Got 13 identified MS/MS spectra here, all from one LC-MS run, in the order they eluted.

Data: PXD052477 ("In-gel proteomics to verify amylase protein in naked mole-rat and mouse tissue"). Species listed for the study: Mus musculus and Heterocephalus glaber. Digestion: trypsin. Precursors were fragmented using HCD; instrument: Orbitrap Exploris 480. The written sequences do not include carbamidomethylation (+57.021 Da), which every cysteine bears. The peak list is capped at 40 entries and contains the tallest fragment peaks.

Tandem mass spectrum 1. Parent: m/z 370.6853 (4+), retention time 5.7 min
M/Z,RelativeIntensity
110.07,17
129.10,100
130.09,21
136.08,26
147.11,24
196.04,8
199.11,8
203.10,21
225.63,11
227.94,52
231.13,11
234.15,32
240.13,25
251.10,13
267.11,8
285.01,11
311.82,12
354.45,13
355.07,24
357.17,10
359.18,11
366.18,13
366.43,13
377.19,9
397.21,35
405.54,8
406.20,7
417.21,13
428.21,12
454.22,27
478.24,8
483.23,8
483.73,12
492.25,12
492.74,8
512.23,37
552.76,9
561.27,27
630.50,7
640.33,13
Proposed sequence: TEKHESQKDYSK (0.90)
Ion assignments:
- 147.11: y1
- 234.15: y2
- 397.21: y3
- 199.11: y3++
- 512.23: y4
- 640.33: y5
- 428.21: y7++
- 492.74: y8++
- 561.27: y9++
- 417.21: y10+++
- 129.10: y1-H2O
- 130.09: y1-NH3
- 483.73: y8-H2O++
- 478.24: b4-H2O
- 203.10: a2
- 366.18: precursor-H2O++++
- 366.43: precursor-NH3++++
- 251.10: int. YS
- 267.11: int. HE
- 110.07: H immonium
- 136.08: Y immonium

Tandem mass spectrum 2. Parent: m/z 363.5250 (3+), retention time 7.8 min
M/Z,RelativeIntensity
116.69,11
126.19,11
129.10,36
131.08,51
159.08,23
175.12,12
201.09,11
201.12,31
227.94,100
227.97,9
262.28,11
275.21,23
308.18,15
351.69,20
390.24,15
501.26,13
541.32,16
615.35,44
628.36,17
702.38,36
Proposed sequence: SAEVSPQDKK (0.99)
Ion assignments:
- 275.21: y2
- 390.24: y3
- 615.35: y5
- 308.18: y5++
- 702.38: y6
- 351.69: y6++
- 501.26: y9++
- 159.08: b2
- 129.10: y1-H2O
- 131.08: a2
- 201.09: int. AE

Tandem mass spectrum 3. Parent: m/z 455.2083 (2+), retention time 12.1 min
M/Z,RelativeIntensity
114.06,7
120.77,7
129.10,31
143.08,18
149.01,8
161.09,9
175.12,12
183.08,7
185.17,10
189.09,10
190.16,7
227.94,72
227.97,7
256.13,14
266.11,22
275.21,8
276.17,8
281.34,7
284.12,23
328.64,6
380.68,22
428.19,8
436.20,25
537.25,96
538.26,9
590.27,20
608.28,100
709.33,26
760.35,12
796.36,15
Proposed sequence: (ac)-ASTATCTR (0.99)
Ion assignments:
- 175.12: y1
- 276.17: y2
- 436.20: y3
- 537.25: y4
- 608.28: y5
- 709.33: y6
- 796.36: y7
- 114.06: b1
- 590.27: y5-H2O
- 183.08: b2-H2O
- 284.12: b3-H2O
- 161.09: int. ST-CO
- 189.09: int. ST

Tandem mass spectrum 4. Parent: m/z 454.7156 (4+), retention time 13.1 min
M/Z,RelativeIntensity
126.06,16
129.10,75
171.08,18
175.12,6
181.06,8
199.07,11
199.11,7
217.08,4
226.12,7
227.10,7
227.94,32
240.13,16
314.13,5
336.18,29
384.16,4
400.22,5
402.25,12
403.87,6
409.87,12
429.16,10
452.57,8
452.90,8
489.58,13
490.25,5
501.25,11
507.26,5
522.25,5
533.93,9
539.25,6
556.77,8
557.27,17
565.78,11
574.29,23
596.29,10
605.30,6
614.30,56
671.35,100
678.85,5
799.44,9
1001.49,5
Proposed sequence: ESDEKPESDKPGDNIR (0.99)
Ion assignments:
- 175.12: y1
- 402.25: y3
- 574.29: y5
- 671.35: y6
- 336.18: y6++
- 799.44: y7
- 400.22: y7++
- 1001.49: y9
- 501.25: y9++
- 565.78: y10++
- 614.30: y11++
- 409.87: y11+++
- 452.57: y12+++
- 533.93: y14+++
- 217.08: b2
- 557.27: y5-NH3
- 556.77: y10-H2O++
- 605.30: y11-H2O++
- 199.07: b2-H2O
- 199.11: int. PE-CO
- 227.10: int. PE
- 314.13: int. PES
- 429.16: int. PESD
- 452.90: y12+++ 13C

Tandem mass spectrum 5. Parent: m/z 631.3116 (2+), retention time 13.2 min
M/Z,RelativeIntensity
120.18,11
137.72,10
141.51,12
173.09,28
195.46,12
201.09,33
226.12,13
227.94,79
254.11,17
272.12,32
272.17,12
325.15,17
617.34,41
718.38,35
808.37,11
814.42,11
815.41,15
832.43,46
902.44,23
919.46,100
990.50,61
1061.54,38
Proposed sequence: EAAASNTNTLNR (0.99)
Ion assignments:
- 617.34: y5
- 718.38: y6
- 832.43: y7
- 919.46: y8
- 990.50: y9
- 1061.54: y10
- 201.09: b2
- 272.12: b3
- 814.42: y7-H2O
- 815.41: y7-NH3
- 902.44: y8-NH3
- 254.11: b3-H2O
- 325.15: b4-H2O
- 173.09: a2

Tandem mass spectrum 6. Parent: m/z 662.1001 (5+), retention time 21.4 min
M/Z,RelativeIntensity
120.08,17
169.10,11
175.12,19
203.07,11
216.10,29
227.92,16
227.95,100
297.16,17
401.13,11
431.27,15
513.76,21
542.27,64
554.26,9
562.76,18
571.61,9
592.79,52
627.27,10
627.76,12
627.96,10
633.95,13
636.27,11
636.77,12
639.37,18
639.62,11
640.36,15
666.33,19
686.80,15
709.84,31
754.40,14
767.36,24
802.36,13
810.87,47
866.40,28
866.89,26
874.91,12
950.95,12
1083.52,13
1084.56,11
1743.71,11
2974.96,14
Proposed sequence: TNSDSALHQSTM(ox)TPAQSDSFTGGSQDAHQKR (0.90)
Ion assignments:
- 175.12: y1
- 431.27: y3
- 639.37: y5
- 754.40: y6
- 513.76: y9++
- 542.27: y10++
- 592.79: y11++
- 666.33: y12++
- 709.84: y13++
- 767.36: y14++
- 810.87: y15++
- 874.91: y16++
- 216.10: b2
- 802.36: y15-NH3++
- 866.40: y16-NH3++
- 401.13: b4-NH3
- 562.76: b11-H2O++
- 636.27: b12-H2O++
- 636.77: b12-NH3++
- 686.80: b13-H2O++
- 169.10: int. PA
- 203.07: int. SD
- 297.16: int. PAQ
- 120.08: F immonium

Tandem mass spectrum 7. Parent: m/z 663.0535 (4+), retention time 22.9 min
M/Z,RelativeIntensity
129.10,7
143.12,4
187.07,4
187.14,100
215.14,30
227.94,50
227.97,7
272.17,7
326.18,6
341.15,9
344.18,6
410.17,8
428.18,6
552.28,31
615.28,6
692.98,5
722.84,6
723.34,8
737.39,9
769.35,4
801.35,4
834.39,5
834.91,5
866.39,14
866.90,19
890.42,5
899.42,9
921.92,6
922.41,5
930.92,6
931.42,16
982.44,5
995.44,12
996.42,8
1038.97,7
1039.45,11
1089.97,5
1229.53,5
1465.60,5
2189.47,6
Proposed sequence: TLEGATSEEGTESKTM(ox)EDGKPEGHL (0.90)
Ion assignments:
- 326.18: y3
- 552.28: y5
- 737.39: y7
- 615.28: y11++
- 722.84: y13++
- 866.39: y16++
- 930.92: y17++
- 995.44: y18++
- 1038.97: y19++
- 692.98: y19+++
- 769.35: y22+++
- 215.14: b2
- 344.18: b3
- 921.92: y17-H2O++
- 922.41: y17-NH3++
- 187.14: a2
- 187.07: int. EG
- 723.34: y13++ 13C

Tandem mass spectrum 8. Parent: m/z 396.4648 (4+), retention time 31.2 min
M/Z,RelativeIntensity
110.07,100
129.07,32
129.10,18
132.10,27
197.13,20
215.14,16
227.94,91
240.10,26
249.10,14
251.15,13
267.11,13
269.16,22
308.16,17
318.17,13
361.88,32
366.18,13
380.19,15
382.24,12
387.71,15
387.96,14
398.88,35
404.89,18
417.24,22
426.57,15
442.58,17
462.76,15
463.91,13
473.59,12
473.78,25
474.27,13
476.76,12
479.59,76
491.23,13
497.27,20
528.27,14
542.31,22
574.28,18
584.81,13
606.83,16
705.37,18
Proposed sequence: EQLEHIKAHDLHL (0.99)
Ion assignments:
- 132.10: y1
- 269.16: y2
- 382.24: y3
- 497.27: y4
- 705.37: y6
- 417.24: y7++
- 473.78: y8++
- 542.31: y9++
- 361.88: y9+++
- 606.83: y10++
- 404.89: y10+++
- 442.58: y11+++
- 251.15: y2-H2O
- 240.10: b2-H2O
- 249.10: int. EH-H2O
- 267.11: int. EH
- 366.18: int. HDL
- 380.19: int. LEH
- 110.07: H immonium

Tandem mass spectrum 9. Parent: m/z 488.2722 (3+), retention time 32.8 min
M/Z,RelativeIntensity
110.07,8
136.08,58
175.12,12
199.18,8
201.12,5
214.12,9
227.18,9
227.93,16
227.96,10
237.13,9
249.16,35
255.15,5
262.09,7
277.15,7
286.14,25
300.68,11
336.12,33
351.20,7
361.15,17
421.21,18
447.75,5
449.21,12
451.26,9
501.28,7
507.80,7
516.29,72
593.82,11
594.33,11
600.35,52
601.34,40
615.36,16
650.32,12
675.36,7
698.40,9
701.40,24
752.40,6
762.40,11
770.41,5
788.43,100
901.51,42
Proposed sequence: IYGDIISTPAKER (0.90)
Ion assignments:
- 175.12: y1
- 600.35: y5
- 300.68: y5++
- 701.40: y6
- 351.20: y6++
- 788.43: y7
- 901.51: y8
- 451.26: y8++
- 507.80: y9++
- 593.82: y11++
- 277.15: b2
- 449.21: b4
- 675.36: b6
- 762.40: b7
- 770.41: y7-H2O
- 249.16: a2
- 421.21: a4
- 199.18: int. II-CO
- 201.12: int. IS
- 227.18: int. II
- 286.14: int. GDI
- 336.12: int. YGD
- 136.08: Y immonium
- 594.33: y11++ 13C

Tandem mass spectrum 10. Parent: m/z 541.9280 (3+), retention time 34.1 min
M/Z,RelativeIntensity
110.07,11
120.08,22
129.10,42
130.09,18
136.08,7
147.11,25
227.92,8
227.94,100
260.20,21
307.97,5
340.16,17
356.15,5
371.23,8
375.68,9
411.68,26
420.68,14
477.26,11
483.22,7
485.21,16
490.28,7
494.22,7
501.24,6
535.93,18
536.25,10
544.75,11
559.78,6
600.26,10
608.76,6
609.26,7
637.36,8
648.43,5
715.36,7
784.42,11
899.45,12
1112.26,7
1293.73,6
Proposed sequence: EGAKDSHDFFTEIK (0.99)
Ion assignments:
- 147.11: y1
- 260.20: y2
- 490.28: y4
- 637.36: y5
- 784.42: y6
- 899.45: y7
- 501.24: b5
- 420.68: b8++
- 494.22: b9++
- 129.10: y1-H2O
- 130.09: y1-NH3
- 371.23: y3-H2O
- 483.22: b5-H2O
- 411.68: b8-H2O++
- 485.21: b9-H2O++
- 609.26: b11-H2O++
- 535.93: precursor-H2O+++
- 536.25: precursor-NH3+++
- 110.07: H immonium
- 120.08: F immonium

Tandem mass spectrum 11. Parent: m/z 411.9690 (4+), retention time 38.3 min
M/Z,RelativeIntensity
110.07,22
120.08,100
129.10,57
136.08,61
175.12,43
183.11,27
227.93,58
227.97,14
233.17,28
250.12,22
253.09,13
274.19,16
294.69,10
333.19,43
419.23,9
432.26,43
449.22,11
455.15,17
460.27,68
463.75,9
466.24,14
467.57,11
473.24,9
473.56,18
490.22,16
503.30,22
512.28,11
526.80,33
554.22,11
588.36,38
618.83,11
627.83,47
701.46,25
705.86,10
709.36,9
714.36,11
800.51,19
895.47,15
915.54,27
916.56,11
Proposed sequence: LNYSDHDVIKWVR (0.99)
Ion assignments:
- 175.12: y1
- 274.19: y2
- 460.27: y3
- 588.36: y4
- 294.69: y4++
- 800.51: y6
- 915.54: y7
- 526.80: y8++
- 627.83: y10++
- 709.36: y11++
- 473.24: y11+++
- 618.83: y10-H2O++
- 253.09: int. DH
- 455.15: int. SDHD
- 110.07: H immonium
- 136.08: Y immonium

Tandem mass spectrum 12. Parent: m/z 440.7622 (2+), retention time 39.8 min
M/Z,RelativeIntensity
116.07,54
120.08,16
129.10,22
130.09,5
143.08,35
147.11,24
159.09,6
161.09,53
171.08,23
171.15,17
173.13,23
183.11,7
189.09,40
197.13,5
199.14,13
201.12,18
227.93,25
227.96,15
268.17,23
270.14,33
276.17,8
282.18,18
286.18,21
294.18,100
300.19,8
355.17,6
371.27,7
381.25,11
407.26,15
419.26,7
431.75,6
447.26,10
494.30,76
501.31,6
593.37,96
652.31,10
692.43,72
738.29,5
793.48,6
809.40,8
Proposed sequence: STVVSIFK (0.99)
Ion assignments:
- 147.11: y1
- 294.18: y2
- 407.26: y3
- 494.30: y4
- 593.37: y5
- 692.43: y6
- 793.48: y7
- 189.09: b2
- 129.10: y1-H2O
- 130.09: y1-NH3
- 276.17: y2-H2O
- 171.08: b2-H2O
- 270.14: b3-H2O
- 161.09: a2
- 431.75: precursor-H2O++
- 171.15: int. VV-CO
- 173.13: int. TV-CO
- 183.11: int. TV-H2O
- 199.14: int. VV
- 201.12: int. TV
- 268.17: int. VVS-H2O
- 282.18: int. TVV-H2O
- 286.18: int. VVS
- 300.19: int. TVV
- 447.26: int. VSIF
- 120.08: F immonium

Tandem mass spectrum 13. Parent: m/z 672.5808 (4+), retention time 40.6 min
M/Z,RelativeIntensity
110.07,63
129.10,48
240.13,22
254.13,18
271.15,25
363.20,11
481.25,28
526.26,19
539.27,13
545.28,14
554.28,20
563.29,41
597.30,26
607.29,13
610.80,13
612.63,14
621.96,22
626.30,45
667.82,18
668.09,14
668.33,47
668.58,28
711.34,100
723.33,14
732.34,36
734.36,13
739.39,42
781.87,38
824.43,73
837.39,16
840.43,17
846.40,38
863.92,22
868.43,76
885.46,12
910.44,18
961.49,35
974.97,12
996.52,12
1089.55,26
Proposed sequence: NRPGNSLEKEVENMGAHLNAYSTR (0.99)
Ion assignments:
- 363.20: y3
- 526.26: y4
- 597.30: y5
- 711.34: y6
- 824.43: y7
- 961.49: y8
- 481.25: y8++
- 1089.55: y10
- 545.28: y10++
- 610.80: y11++
- 667.82: y12++
- 732.34: y13++
- 781.87: y14++
- 846.40: y15++
- 910.44: y16++
- 607.29: y16+++
- 974.97: y17++
- 271.15: b2
- 539.27: b5
- 626.30: b6
- 739.39: b7
- 868.43: b8
- 996.52: b9
- 563.29: b10++
- 734.36: b13++
- 863.92: b16++
- 621.96: b17+++
- 723.33: y13-H2O++
- 837.39: y15-H2O++
- 254.13: b2-NH3
- 554.28: b10-H2O++
- 840.43: a8
- 668.33: precursor-NH3++++
- 110.07: H immonium
- 668.58: precursor-NH3++++ 13C